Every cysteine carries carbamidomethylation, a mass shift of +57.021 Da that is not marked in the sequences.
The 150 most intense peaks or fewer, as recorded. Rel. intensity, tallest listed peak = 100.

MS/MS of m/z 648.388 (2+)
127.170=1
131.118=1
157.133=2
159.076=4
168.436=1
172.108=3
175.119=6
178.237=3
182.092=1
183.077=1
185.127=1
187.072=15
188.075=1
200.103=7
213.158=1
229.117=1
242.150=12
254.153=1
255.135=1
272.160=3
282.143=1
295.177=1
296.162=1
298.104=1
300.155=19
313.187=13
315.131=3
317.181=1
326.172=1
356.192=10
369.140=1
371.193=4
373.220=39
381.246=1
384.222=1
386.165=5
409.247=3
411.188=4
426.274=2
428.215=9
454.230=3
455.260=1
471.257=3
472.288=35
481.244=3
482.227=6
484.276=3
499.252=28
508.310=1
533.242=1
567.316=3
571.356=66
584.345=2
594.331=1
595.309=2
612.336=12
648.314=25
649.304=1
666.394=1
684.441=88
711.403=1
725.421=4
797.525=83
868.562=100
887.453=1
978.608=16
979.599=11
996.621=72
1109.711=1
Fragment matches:
| m/z | ion |
|---|---|
| 157.133 | int. AI-CO |
| 159.076 | a2 |
| 172.108 | int. QA-CO |
| 175.119 | y1 |
| 185.127 | int. AI |
| 187.072 | b2 |
| 188.075 | b2 isotope |
| 200.103 | int. QA |
| 213.158 | int. IV |
| 242.150 | int. IQ |
| 272.160 | a3 |
| 282.143 | b3-H2O |
| 300.155 | b3 |
| 313.187 | int. AIQ |
| 356.192 | y3-NH3 |
| 373.220 | y3 |
| 384.222 | int. AIQA |
| 411.188 | b4-NH3 |
| 426.274 | y8-NH3++ |
| 428.215 | b4 |
| 455.260 | y4-NH3 |
| 471.257 | a5 |
| 472.288 | y4 |
| 481.244 | b5-H2O |
| 482.227 | b5-NH3 |
| 499.252 | b5 |
| 571.356 | y5 |
| 584.345 | a6 |
| 594.331 | b6-H2O |
| 595.309 | b6-NH3 |
| 612.336 | b6 |
| 684.441 | y6 |
| 725.421 | b7 |
| 797.525 | y7 |
| 868.562 | y8 |
| 978.608 | y9-H2O |
| 979.599 | y9-NH3 |
| 996.621 | y9 |
| 1109.711 | y10 |
Plausible peptides:
#1 DAIQALIVVPTR | firm, 99%
PTMs: none; Intensity explained: 90%; Bond coverage: 9 of 11; Stretches of unproven order: D1-A2, P10-T11

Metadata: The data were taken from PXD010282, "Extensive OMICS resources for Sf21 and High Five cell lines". The study covers Spodoptera frugiperda and Trichoplusia ni. Recorded for this sample: strain: High Five; material: cells; extract: tryptic peptides, high pH reversed-phase prefractionated; method: MaxQuant Andromeda peak list, HCD FTMS. Digestion was done with trypsin. Fragment m/z values are singly charged equivalents where a charge could be assigned, and as recorded otherwise.